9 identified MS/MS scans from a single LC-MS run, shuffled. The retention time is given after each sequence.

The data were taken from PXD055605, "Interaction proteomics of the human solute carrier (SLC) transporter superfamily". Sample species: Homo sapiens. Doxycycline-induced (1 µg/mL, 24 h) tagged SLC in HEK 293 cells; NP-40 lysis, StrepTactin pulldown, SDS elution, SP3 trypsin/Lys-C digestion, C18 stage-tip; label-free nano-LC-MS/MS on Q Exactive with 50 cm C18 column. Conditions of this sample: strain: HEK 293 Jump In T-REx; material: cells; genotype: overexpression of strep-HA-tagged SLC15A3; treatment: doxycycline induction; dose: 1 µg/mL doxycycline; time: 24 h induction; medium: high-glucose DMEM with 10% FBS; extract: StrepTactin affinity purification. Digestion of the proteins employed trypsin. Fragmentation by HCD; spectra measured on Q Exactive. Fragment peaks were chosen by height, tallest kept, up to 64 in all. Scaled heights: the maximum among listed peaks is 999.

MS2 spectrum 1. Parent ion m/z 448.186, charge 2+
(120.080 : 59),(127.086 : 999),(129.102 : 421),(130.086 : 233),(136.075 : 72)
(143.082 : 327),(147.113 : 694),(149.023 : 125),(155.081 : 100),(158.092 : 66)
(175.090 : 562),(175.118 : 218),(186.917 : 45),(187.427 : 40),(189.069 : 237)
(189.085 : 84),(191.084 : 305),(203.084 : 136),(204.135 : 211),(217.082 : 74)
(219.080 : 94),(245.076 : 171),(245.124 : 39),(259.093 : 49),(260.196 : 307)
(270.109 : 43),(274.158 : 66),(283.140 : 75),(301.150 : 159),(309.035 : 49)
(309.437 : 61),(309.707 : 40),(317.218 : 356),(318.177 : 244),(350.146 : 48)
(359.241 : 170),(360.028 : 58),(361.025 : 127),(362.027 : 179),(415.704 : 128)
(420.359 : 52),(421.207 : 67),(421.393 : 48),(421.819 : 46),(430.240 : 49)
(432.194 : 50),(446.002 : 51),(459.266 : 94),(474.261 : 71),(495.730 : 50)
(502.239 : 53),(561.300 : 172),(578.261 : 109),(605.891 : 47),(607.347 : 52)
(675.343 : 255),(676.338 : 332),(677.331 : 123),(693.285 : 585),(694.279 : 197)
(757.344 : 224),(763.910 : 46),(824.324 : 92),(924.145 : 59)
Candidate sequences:
  AMDEMNGK (confidence 0.99)
Peak labels: y1-H2O (129.10) | y1-NH3 (130.09) | y1 (147.11) | a2 (175.09) | b2 (203.08) | y2 (204.14) | y3-NH3 (301.15) | y3 (318.18) | y4-NH3 (432.19) | y5 (578.26) | y6 (693.29) | y7 (824.32)
RT: 25.0 min

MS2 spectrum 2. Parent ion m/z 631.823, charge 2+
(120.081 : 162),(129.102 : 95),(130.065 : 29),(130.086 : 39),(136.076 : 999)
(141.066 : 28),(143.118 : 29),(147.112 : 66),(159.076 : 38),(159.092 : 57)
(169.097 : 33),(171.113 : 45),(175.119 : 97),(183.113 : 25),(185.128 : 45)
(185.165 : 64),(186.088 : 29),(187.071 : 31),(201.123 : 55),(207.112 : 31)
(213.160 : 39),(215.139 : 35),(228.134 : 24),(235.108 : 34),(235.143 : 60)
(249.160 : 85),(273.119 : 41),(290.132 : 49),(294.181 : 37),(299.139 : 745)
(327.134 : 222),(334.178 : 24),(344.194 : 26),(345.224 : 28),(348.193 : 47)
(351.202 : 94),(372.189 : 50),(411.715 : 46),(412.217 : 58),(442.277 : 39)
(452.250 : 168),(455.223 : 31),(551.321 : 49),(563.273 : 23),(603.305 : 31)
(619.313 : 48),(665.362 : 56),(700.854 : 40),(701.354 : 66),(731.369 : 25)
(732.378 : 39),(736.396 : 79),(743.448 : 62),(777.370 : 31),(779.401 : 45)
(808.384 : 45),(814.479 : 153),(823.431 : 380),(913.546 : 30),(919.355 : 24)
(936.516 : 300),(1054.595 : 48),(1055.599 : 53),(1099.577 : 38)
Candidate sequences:
  YYISANVTGFK (confidence 0.99)
Peak labels: immonium F (120.08) | y1-H2O (129.10) | y1-NH3 (130.09) | immonium Y (136.08) | SA-H2O internal (141.07) | y1 (147.11) | SA internal (159.08) | IS-H2O internal (183.11) | AN internal (186.09) | IS internal (201.12) | SAN internal (273.12) | y2 (294.18) | a2 (299.14) | b2 (327.13) | y3-NH3 (334.18) | y3 (351.20) | SANV internal (372.19) | y8^2 (412.22) | y4 (452.25) | y5 (551.32) | y6 (665.36) | y7 (736.40) | y8 (823.43) | y9 (936.52) | y10 (1099.58)
RT: 82.9 min

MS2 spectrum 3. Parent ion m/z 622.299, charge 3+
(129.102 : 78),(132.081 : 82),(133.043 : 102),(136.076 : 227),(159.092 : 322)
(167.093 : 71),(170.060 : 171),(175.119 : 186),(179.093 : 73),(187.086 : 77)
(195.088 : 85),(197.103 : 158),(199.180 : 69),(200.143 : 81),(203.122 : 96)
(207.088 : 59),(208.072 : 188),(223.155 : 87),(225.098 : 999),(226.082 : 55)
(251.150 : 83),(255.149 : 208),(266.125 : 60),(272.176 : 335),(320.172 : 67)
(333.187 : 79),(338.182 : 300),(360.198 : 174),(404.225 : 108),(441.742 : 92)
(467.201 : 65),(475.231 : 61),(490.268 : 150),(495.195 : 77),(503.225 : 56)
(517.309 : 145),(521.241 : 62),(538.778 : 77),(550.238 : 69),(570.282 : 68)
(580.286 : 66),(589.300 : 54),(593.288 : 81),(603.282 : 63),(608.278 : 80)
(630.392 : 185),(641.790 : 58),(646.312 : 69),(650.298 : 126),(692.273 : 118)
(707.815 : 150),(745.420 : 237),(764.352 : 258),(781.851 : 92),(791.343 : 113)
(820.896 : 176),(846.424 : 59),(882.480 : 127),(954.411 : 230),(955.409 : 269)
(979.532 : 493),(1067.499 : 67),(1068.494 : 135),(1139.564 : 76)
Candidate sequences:
  SHLLDC[Carbamidomethyl]C[Carbamidomethyl]PHDILAGTR (confidence 0.99)
Peak labels: immonium C(cam) (133.04) | y1 (175.12) | a2 (197.10) | b2-H2O (207.09) | HL-CO internal (223.16) | b2 (225.10) | HL internal (251.15) | b3-H2O (320.17) | y3 (333.19) | b3 (338.18) | y4 (404.23) | y8^2 (441.74) | y9^2 (490.27) | y5 (517.31) | y10^2 (570.28) | y15^3 (593.29) | y6 (630.39) | y11-NH3^2 (641.79) | y11^2 (650.30) | y12^2 (707.82) | y7 (745.42) | y13^2 (764.35) | y14^2 (820.90) | y8 (882.48) | y9 (979.53) | y10 (1139.56)
RT: 69.7 min

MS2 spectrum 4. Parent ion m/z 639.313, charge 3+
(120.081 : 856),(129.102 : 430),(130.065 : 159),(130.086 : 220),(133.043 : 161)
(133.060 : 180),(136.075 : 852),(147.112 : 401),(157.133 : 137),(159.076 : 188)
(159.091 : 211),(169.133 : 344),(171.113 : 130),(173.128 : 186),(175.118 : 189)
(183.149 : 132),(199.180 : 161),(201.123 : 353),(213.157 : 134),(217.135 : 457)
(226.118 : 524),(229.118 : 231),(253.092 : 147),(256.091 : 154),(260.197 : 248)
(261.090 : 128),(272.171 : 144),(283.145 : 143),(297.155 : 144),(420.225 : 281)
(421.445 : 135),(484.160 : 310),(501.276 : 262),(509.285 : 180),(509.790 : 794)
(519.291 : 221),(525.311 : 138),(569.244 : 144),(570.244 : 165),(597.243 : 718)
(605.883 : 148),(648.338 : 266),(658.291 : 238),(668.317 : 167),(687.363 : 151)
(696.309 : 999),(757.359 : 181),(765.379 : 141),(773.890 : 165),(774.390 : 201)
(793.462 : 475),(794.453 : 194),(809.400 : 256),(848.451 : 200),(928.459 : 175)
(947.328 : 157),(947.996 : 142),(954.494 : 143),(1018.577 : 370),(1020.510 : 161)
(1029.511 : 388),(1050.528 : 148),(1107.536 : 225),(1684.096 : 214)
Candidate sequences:
  HDC[Carbamidomethyl]ALVISGDSLEVC[Carbamidomethyl]LK (confidence 0.99)
Peak labels: y1-H2O (129.10) | y1-NH3 (130.09) | immonium C(cam) (133.04) | y1 (147.11) | b2 (253.09) | y2 (260.20) | y3 (420.23) | b4 (484.16) | y4 (519.29) | b11-H2O^2 (569.24) | b5 (597.24) | y5 (648.34) | a6 (668.32) | b6 (696.31) | b7 (809.40) | y7 (848.45) | y9 (1020.51) | y10 (1107.54)
RT: 96.7 min

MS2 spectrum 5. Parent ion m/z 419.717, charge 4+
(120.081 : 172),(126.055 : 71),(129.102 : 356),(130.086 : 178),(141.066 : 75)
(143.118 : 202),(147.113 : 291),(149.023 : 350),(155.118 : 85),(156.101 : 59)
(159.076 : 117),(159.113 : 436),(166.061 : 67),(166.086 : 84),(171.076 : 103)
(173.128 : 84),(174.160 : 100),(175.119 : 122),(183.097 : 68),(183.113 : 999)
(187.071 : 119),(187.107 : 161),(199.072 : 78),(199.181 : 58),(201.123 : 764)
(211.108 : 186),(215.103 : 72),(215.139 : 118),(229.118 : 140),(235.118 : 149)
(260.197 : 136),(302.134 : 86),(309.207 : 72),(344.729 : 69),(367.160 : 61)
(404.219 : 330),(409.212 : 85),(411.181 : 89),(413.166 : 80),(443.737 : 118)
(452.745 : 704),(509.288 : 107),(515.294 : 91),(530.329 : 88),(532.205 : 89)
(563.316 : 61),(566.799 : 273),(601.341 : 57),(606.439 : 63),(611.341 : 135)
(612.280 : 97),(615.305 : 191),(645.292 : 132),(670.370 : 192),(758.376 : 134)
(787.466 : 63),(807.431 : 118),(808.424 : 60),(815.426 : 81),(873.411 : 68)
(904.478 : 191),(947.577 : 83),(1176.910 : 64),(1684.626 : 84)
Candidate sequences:
  EVESVDLPHC[Carbamidomethyl]HLIK (confidence 0.99)
Peak labels: y1-H2O (129.10) | y1-NH3 (130.09) | y1 (147.11) | a2 (201.12) | b2-H2O (211.11) | b2 (229.12) | y2 (260.20) | SVD internal (302.13) | y6^2 (404.22) | C[Carbamidomethyl]HL internal (411.18) | y7^2 (452.75) | y8^2 (509.29) | PHC[Carbamidomethyl]H internal (532.21) | y9^2 (566.80) | PHC[Carbamidomethyl]HL internal (645.29) | y5 (670.37) | PHC[Carbamidomethyl]HLI internal (758.38) | y6 (807.43) | y7 (904.48)
RT: 64.8 min

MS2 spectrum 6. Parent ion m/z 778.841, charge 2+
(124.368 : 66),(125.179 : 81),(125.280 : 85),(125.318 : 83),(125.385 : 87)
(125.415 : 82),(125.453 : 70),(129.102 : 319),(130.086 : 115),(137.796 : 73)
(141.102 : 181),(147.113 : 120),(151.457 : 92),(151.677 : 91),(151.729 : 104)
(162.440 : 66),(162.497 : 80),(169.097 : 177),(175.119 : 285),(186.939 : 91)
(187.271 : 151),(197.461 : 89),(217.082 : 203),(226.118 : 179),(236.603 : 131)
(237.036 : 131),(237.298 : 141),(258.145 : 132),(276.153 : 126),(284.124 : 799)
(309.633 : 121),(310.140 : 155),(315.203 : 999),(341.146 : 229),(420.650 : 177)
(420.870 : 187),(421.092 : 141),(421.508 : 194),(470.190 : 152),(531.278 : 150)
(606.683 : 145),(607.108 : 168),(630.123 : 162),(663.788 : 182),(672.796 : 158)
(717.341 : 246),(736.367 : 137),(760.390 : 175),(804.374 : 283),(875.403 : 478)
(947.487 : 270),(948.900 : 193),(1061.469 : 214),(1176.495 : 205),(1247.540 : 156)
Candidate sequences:
  [Gln->pyro-Glu]-QTPADGEASGESEPAK (confidence 0.99)
Peak labels: y1-H2O (129.10) | y1-NH3 (130.09) | y1 (147.11) | PAD internal (284.12) | b3 (310.14) | y3 (315.20) | PADG internal (341.15) | PADGE internal (470.19) | y5 (531.28) | y14-H2O^2 (663.79) | y14^2 (672.80) | y7 (717.34) | y8 (804.37) | y9 (875.40) | y11 (1061.47) | y12 (1176.50) | y13 (1247.54)
RT: 33.1 min

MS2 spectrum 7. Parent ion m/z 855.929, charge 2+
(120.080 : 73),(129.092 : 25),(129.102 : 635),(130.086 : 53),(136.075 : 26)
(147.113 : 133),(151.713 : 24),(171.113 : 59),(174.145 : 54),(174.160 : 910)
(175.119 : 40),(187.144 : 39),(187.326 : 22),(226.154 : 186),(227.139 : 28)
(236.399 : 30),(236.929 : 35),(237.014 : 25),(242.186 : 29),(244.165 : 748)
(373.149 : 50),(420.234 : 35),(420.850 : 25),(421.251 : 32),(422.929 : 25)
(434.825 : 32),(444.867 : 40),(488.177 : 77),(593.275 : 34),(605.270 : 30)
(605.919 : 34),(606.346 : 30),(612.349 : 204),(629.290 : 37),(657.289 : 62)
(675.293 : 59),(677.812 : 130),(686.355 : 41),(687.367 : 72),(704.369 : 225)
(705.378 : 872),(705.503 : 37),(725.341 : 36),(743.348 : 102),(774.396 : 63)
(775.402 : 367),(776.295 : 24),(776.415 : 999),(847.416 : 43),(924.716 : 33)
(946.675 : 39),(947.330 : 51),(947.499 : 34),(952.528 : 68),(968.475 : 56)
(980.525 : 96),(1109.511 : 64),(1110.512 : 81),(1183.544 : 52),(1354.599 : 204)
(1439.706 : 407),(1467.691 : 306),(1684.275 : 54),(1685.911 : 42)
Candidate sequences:
  [Gln->pyro-Glu]-QNFDVRPQSGANGLPK (confidence 0.99)
Peak labels: immonium F (120.08) | y1-H2O (129.10) | y1-NH3 (130.09) | y1 (147.11) | y2-H2O (226.15) | y2-NH3 (227.14) | y2 (244.17) | b3 (373.15) | b4 (488.18) | y12^2 (612.35) | b13^2 (677.81) | b6-H2O (725.34) | b6 (743.35) | p-NH3^2 (847.42) | b8 (968.48) | b11 (1183.54) | b13 (1354.60) | a14 (1439.71) | b14 (1467.69)
RT: 71.3 min

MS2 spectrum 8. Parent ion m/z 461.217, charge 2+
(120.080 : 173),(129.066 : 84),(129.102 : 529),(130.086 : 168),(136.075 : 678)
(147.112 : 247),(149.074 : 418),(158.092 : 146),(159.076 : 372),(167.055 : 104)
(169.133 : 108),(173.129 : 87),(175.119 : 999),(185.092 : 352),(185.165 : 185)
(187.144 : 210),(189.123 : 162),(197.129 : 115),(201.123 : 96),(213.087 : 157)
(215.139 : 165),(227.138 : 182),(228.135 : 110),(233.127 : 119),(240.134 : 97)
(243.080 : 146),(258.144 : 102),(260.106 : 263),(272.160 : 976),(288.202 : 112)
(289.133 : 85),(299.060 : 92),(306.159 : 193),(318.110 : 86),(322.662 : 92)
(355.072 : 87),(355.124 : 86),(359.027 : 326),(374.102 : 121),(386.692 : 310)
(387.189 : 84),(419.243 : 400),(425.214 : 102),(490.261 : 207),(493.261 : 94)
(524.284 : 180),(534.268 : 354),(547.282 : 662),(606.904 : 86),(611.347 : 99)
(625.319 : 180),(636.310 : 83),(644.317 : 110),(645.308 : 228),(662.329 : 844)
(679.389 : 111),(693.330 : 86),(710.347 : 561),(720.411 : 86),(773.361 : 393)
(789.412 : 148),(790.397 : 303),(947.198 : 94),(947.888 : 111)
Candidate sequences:
  MQQDLMR (confidence 0.99)
Peak labels: y1-NH3 (158.09) | y1 (175.12) | b2-NH3 (243.08) | b2 (260.11) | y2-NH3 (289.13) | y2 (306.16) | y5-H2O^2 (322.66) | y6-H2O^2 (386.69) | y6-NH3^2 (387.19) | y3 (419.24) | y4 (534.27) | y5-H2O (644.32) | y5-NH3 (645.31) | y5 (662.33) | y6-NH3 (773.36)
RT: 41.4 min

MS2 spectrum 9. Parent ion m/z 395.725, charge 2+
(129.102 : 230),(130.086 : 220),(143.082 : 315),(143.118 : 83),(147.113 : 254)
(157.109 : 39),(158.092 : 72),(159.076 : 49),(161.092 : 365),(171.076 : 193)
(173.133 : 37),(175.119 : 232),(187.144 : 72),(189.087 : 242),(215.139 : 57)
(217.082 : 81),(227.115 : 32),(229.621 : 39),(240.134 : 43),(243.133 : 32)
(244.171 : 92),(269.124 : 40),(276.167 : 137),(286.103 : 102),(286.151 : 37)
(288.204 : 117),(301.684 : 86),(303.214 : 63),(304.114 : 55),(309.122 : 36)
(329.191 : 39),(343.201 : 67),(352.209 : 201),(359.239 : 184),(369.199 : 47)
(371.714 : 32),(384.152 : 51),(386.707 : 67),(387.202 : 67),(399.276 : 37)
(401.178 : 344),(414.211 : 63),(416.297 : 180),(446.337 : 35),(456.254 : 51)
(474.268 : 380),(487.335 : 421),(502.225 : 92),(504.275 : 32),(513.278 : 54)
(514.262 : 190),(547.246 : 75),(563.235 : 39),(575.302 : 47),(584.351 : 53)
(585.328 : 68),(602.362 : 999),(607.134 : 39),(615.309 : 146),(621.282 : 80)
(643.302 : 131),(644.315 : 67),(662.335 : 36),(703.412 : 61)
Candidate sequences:
  STDALRK (confidence 0.99)
Peak labels: y1-H2O (129.10) | y1-NH3 (130.09) | y1 (147.11) | a2 (161.09) | b2-H2O (171.08) | b2 (189.09) | TD internal (217.08) | y4^2 (244.17) | b3-H2O (286.10) | y5^2 (301.68) | y2 (303.21) | b3 (304.11) | y6-H2O^2 (343.20) | y6^2 (352.21) | y3-NH3 (399.28) | y3 (416.30) | DALR internal (456.25) | y4 (487.34) | y5-H2O (584.35) | y5-NH3 (585.33) | y5 (602.36) | y6 (703.41)
RT: 19.0 min